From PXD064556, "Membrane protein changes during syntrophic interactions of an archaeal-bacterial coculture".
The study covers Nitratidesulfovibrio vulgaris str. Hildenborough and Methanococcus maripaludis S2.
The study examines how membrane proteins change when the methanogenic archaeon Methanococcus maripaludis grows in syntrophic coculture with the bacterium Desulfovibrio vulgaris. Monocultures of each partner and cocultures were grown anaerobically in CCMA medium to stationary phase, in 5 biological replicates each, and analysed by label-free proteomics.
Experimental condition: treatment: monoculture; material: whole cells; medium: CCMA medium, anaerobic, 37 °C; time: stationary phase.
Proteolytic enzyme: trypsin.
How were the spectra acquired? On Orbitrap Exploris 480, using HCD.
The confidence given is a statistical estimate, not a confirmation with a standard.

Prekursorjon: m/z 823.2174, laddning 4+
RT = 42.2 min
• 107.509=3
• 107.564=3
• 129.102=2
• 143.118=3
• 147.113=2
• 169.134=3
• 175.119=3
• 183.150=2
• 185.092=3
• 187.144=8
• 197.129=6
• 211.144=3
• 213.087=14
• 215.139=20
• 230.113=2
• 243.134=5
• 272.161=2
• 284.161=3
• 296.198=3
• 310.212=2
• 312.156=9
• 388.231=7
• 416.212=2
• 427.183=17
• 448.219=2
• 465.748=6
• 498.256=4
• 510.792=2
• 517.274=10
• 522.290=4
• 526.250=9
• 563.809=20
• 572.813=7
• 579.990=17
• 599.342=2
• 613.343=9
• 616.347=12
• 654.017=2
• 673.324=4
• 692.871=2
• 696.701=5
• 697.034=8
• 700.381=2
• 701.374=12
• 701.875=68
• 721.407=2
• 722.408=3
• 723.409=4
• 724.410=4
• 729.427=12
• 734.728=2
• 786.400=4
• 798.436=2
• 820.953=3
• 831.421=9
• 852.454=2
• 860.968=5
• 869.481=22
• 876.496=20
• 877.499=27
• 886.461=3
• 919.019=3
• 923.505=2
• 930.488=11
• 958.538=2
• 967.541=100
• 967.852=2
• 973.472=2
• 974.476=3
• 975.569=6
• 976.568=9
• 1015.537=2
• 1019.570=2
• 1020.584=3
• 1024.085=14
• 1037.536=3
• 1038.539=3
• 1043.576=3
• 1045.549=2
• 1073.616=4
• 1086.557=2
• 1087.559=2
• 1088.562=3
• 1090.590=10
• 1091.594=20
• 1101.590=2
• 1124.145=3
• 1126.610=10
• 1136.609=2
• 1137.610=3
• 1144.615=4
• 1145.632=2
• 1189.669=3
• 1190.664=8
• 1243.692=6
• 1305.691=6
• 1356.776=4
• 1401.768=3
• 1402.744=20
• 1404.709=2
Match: VARPEFMVLTVLPVPPVTVRPSITLESGER [high]
Modifications: none; Elemental formula: C149H249N39O42S; Theoretical neutral mass: 3288.8268 Da; Precursor mass error: +4.2 ppm; Share of listed intensity explained: 39%; Taxon: Methanococcus maripaludis; Neutral mass: 3288.840 Da
Fragment annotation:
y1 175.12
y4 448.22
y10 1088.56
y15(2+) 820.95
y16(2+) 869.48
y16(3+) 579.99
y17(2+) 919.02
y18(2+) 967.54
y19(2+) 1024.09
y20(2+) 1073.62
y21(2+) 1124.15
b6 700.38
b7 831.42
b7(2+) 416.21
b8 930.49
b8(2+) 465.75
b9 1043.58
b9(2+) 522.29
b10 1144.62
b10(2+) 572.81
b11 1243.69
b12 1356.78
y6-NH3 673.32
y8-H2O 886.46
y9-NH3 974.48
y16-NH3(2+) 860.97
y18-H2O(2+) 958.54
b10-H2O 1126.61
b10-H2O(2+) 563.81
b11-H2O(2+) 613.34
a2 143.12
internal VLP 310.21
Probably co-isolated: EIPDVDVFLVEGGVR [z=2] - b2 243.13, y4 388.23, y5 517.27, y6 616.35, y7 729.43, y8 876.50, y9 975.57, y10 1090.59, y11 1189.67